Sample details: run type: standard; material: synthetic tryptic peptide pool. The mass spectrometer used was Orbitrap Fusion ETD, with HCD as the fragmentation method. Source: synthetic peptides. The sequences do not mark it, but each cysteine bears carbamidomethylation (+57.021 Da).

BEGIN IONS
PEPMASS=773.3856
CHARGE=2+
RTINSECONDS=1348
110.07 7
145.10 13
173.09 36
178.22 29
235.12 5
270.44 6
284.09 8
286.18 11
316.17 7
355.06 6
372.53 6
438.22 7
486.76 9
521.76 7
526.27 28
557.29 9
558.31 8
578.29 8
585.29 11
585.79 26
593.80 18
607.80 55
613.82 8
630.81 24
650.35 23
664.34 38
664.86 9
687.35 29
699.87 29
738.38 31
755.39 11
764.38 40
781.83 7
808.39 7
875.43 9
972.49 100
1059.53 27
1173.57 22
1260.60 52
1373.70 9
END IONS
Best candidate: TALSNSPHSRYLAE (prob. 99%)
Modified residues: none | Elemental formula: C66H104N20O23 | Theoretical neutral mass: 1544.7583 Da | Mass error: -1.1 ppm | Bond coverage: 11 of 13 | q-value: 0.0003 | Order taken from the database: T1-A2, S9-R10
Peaks accounted for: 110.07: imm(H) | 145.10: a2 | 173.09: b2 | 235.12: internal-PH | 286.18: b3 | 438.22: y7++ | 486.76: y8++ | 521.76: y9-NH3++ | 526.27: b10++ | 578.29: y10-H2O++ | 607.80: b11++ | 630.81: y11++ | 664.34: b12++ | 687.35: y12++ | 699.87: b13++ | 738.38: y6 | 764.38: prec-H2O++ | 808.39: b8 | 875.43: y7 | 972.49: y8 | 1059.53: y9 | 1173.57: y10 | 1260.60: y11 | 1373.70: y12